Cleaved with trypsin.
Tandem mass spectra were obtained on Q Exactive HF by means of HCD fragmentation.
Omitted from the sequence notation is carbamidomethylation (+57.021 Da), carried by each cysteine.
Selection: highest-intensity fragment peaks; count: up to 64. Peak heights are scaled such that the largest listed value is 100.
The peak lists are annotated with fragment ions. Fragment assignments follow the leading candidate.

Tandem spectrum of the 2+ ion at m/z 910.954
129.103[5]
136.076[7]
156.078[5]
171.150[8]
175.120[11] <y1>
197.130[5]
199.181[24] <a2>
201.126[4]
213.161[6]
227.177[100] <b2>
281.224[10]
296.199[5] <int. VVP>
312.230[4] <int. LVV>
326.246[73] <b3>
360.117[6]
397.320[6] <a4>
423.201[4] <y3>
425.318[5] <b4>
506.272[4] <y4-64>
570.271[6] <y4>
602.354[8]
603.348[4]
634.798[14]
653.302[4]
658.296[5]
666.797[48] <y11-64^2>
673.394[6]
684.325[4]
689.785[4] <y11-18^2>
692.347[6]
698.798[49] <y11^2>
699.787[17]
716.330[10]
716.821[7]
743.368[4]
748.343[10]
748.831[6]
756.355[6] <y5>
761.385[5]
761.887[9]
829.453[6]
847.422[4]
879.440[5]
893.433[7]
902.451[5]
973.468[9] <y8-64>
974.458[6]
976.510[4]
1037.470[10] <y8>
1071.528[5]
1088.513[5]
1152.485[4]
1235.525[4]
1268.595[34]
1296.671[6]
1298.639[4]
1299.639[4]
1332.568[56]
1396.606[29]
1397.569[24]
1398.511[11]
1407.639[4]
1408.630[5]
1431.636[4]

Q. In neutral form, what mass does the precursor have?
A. Take the m/z, subtract 1.00728, multiply what remains by 2, and you get 1819.893 Da.

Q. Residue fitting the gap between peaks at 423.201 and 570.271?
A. Spacing 147.070 -> phenylalanine (F), residue mass 147.068.

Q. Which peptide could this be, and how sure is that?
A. LLVVPM[Oxidation]DGSHWFTM[Oxidation]R [99%]

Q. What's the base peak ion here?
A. The peak at m/z 227.177 belongs to b2, i.e. the first 2 residues (LL), charge 1+.